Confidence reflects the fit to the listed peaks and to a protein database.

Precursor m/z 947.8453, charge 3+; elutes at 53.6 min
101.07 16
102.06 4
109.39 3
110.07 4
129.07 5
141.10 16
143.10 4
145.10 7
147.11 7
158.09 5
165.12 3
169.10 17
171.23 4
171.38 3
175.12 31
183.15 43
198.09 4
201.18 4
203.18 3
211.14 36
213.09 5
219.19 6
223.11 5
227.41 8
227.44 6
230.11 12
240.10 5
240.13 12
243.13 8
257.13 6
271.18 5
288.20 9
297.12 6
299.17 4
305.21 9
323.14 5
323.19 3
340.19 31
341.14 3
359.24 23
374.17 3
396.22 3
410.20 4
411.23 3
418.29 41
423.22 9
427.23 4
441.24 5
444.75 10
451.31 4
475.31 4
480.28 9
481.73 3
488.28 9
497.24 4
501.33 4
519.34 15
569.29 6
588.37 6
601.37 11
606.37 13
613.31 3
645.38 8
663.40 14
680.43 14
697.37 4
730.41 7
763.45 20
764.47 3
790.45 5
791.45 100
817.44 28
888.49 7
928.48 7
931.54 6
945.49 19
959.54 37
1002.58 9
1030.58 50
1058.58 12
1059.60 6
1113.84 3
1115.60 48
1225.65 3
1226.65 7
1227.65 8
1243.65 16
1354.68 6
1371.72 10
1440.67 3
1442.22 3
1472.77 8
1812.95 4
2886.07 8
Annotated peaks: y1 at 175.12, y2 at 288.20, y3 at 359.24, y4 at 488.28, y5 at 601.37, y6 at 730.41, y7 at 817.44, y8 at 945.49, y9 at 1058.58, y10 at 1115.60, y11 at 1243.65, y12 at 1371.72, y13 at 1472.77, b1 at 418.29, b2 at 519.34, b3 at 606.37, b4 at 663.40, b5 at 791.45, b7 at 959.54, b8 at 1030.58, y1-17 at 158.09, y2-17 at 271.18, y8-17 at 928.48, y11-18 at 1225.65, y11-17 at 1226.65, y12-17 at 1354.68, b2-18 at 501.33, b3-18 at 588.37, b4-18 at 645.38, a5 at 763.45, a7 at 931.54, a8 at 1002.58, int. PA-28 at 141.10, int. PA at 169.10, int. PL-28 at 183.15, int. PL at 211.14, int. TQ at 230.11, int. PAA at 240.13, int. LE at 243.13, int. QQ at 257.13, int. PLE at 340.19, int. TSGQ at 374.17, int. APLE at 411.23, int. QQGL at 427.23, int. PLETQ at 569.29, immonium Q at 101.07, immonium E at 102.06, tag ion at 305.21, y11-17 iso1 at 1227.65
Proposed sequence: (+304.21)-LTSGQPAAPLETQQGLQSELEALR (confidence 0.99)
Monoisotopic mass: 2840.5187 Da
Precursor mass error: -1.6 ppm
Share of listed intensity explained: 78%
Bond coverage: 20 of 23
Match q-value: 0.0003

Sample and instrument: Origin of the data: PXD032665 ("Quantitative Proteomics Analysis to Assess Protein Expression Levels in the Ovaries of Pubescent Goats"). Sample source (organism): Capra hircus. Experimental condition: strain: Anhui white goat; material: ovary; itraq mix: prepubertal and pubertal ovaries. Digestion was done with trypsin. Instrument = Q Exactive HF.